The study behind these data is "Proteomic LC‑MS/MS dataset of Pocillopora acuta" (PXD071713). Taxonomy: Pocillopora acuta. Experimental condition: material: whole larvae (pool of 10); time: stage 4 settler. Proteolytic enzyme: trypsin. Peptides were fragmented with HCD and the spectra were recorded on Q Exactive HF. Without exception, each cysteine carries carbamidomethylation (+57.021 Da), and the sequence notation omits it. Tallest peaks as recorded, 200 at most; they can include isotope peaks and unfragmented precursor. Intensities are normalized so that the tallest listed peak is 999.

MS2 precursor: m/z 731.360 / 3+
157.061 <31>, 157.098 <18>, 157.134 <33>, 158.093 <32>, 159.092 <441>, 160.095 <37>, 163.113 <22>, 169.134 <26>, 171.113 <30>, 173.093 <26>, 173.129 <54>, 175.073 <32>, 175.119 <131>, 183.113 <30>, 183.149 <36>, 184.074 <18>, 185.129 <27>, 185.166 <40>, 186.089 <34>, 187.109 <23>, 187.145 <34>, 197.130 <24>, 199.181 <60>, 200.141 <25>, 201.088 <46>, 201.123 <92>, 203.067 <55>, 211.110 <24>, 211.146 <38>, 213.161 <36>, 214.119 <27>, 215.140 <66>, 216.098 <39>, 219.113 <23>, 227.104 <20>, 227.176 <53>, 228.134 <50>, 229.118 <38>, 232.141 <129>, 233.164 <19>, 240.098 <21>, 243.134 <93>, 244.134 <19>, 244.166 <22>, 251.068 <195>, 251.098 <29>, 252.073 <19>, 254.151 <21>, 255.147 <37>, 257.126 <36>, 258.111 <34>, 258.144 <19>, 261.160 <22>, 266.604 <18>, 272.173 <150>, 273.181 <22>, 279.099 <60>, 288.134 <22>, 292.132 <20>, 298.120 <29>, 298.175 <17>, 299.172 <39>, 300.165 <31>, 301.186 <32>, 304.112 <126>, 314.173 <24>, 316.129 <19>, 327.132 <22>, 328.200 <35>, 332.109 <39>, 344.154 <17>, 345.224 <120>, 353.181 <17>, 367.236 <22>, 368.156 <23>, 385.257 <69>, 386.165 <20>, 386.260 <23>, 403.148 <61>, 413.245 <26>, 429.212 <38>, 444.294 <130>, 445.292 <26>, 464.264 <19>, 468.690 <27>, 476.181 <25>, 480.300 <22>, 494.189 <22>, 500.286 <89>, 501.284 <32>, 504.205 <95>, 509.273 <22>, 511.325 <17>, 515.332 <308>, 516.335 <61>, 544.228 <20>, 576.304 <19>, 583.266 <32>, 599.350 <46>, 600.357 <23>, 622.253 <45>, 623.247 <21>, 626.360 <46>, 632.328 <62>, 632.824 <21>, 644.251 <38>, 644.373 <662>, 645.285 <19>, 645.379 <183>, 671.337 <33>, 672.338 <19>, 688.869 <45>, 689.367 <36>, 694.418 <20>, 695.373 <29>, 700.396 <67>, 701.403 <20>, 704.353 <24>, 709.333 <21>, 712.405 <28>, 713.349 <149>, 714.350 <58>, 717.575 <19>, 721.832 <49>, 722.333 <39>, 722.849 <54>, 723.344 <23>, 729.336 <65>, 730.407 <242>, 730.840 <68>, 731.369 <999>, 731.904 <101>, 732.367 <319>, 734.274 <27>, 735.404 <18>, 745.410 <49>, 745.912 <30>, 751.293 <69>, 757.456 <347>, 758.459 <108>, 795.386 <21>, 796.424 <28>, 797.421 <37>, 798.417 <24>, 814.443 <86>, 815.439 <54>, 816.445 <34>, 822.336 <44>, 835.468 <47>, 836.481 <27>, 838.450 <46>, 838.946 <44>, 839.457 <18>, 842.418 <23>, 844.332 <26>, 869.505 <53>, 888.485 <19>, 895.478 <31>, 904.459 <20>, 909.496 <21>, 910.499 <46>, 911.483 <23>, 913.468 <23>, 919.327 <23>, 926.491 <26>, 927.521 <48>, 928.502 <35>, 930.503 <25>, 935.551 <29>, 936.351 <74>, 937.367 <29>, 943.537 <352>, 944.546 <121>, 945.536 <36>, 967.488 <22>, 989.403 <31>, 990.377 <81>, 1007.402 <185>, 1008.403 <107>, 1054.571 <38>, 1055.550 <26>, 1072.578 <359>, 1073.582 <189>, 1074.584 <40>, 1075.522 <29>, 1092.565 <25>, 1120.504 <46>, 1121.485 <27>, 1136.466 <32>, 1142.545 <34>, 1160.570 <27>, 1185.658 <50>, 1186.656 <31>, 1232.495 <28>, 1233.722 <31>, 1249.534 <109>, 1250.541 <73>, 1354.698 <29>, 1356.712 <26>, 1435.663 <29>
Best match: YDSQQEANAIEWIEAVLGR (firm)
Elemental formula: C96H146N26O33
Calculated mass: 2191.0546 Da
Matched intensity: 46%
Order taken from the database: Y1-D2, S3-Q4, N8-A9
Peak annotations: 157.134 is int. AI-CO, 158.093 is y1-NH3, 159.092 is immonium W, 160.095 is immonium W M+1, 171.113 is int. AV, 173.093 is int. EA-CO, 175.073 is int. DS-CO, 175.119 is y1, 185.129 is int. AI, 185.166 is int. VL-CO, 186.089 is int. AN, 201.088 is int. EA, 203.067 is int. DS, 213.161 is int. VL, 215.140 is int. IE-CO, 216.098 is int. SQ, 232.141 is y2, 240.098 is int. QE-H2O, 243.134 is int. IE, 257.126 is int. QQ, 258.111 is int. QE, 279.099 is b2, 288.134 is int. EW-CO, 298.120 is int. EW-H2O, 299.172 is int. NAI, 314.173 is y6-NH3 2+, 316.129 is int. EW, 328.200 is y3-NH3, 344.154 is int. SQQ, 345.224 is y3, 368.156 is int. QQE-H2O, 386.165 is int. QQE, 429.212 is int. IEW, 444.294 is y4, 476.181 is b4-H2O, 494.189 is b4, 515.332 is y5, 516.335 is y5 M+1, 622.253 is b5, 626.360 is y6-H2O, 644.373 is y6, 645.379 is y6 M+1, 751.293 is b6, 757.456 is y7, 758.459 is y7 M+1, 822.336 is b7, 943.537 is y8, 944.546 is y8 M+1, 989.403 is b9-H2O, 990.377 is b9-NH3, 1007.402 is b9, 1008.403 is b9 M+1, 1054.571 is y9-H2O, 1055.550 is y9-NH3, 1072.578 is y9, 1073.582 is y9 M+1, 1074.584 is y9 M+2, 1185.658 is y10, 1186.656 is y10 M+1, 1232.495 is b11-NH3, 1249.534 is b11, 1250.541 is b11 M+1